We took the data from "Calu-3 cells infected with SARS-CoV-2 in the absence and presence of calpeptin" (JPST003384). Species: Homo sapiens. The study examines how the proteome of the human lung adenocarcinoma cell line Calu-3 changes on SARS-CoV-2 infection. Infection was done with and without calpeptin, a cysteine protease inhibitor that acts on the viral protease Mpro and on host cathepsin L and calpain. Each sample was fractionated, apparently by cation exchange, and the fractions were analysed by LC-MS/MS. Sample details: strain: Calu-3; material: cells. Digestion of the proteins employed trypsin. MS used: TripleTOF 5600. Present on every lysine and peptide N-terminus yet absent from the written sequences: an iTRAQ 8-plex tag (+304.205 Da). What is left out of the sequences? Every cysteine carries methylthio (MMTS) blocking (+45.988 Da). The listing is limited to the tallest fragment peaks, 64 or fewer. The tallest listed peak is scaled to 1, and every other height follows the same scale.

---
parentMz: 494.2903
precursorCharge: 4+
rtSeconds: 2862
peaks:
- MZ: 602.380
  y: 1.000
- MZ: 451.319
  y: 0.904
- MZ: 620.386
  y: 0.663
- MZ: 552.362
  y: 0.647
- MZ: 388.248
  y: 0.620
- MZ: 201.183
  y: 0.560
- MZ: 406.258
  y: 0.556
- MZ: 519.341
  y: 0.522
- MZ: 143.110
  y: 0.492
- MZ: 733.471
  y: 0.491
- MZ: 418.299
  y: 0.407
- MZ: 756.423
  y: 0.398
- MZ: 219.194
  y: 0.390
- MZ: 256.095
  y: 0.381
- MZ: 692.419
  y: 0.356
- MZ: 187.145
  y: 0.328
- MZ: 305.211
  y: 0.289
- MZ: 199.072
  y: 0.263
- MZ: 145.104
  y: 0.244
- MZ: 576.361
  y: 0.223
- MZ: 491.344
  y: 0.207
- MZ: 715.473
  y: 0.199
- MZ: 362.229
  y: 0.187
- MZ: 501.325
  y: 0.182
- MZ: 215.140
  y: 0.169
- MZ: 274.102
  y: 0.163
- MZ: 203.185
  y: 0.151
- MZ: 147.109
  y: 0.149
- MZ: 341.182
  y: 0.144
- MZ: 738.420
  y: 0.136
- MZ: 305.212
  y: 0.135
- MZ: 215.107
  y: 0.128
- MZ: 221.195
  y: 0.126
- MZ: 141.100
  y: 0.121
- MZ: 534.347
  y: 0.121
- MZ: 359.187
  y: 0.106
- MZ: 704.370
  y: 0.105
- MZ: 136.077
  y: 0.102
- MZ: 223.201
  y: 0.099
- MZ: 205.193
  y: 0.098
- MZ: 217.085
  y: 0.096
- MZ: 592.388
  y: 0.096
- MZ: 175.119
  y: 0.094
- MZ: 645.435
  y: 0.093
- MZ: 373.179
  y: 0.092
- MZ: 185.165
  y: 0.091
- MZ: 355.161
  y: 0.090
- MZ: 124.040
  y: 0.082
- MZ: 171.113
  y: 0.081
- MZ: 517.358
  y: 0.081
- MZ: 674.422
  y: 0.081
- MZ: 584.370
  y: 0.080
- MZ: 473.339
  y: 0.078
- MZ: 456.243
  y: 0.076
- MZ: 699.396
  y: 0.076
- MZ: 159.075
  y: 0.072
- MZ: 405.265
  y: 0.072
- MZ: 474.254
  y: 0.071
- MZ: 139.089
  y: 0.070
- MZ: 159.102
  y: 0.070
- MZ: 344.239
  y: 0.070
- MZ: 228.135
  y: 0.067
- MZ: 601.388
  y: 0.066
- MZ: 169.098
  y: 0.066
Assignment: TLTIVDTGIGM[Oxidation]TK (50%); else TLTLVDTGIGM[Oxidation]TK (50%)
Assigned peaks (first sequence):
m/z 159.075: internal TG
m/z 171.113: internal GI
m/z 228.135: internal GIG
m/z 274.102: internal DTG
m/z 305.211: intact tag
m/z 406.258: b1
m/z 451.319: y1
m/z 491.344: a2
m/z 501.325: b2-H2O
m/z 519.341: b2
m/z 534.347: y2-H2O
m/z 552.362: y2
m/z 592.388: a3
m/z 602.380: b3-H2O
m/z 620.386: b3
m/z 692.419: y4-CH4SO
m/z 699.396: y3
m/z 733.471: b4
m/z 756.423: y4